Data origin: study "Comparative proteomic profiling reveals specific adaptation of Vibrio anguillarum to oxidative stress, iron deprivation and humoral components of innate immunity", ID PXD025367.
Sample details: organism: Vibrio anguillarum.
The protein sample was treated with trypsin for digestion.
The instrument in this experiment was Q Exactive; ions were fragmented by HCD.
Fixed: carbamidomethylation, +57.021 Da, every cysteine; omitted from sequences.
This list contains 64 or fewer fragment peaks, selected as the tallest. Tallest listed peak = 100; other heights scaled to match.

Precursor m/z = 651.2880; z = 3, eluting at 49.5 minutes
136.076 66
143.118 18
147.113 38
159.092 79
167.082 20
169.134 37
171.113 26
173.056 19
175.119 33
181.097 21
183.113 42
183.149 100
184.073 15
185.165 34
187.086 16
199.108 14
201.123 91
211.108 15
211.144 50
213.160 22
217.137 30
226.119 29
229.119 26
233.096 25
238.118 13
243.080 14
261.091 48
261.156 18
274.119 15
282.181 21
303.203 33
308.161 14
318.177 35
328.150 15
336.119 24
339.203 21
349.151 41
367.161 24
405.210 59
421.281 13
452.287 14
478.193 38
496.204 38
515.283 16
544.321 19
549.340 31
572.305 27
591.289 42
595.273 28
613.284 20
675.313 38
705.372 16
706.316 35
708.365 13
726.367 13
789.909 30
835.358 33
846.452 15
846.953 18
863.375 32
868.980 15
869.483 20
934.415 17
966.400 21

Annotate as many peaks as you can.
147.113 y1, 159.092 W immonium, 261.156 y2, 318.177 y3, 328.150 internal PTE, 367.161 b4-H2O, 405.210 y4, 496.204 b5-H2O, 591.289 y5, 595.273 b6-H2O, 613.284 b6, 706.316 y6, 726.367 b7, 835.358 y7, 966.400 y8

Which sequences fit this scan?
- Q[+0.9840]GPTEVLMEMEDWSGNK	95%

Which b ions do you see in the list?
b6 and b7.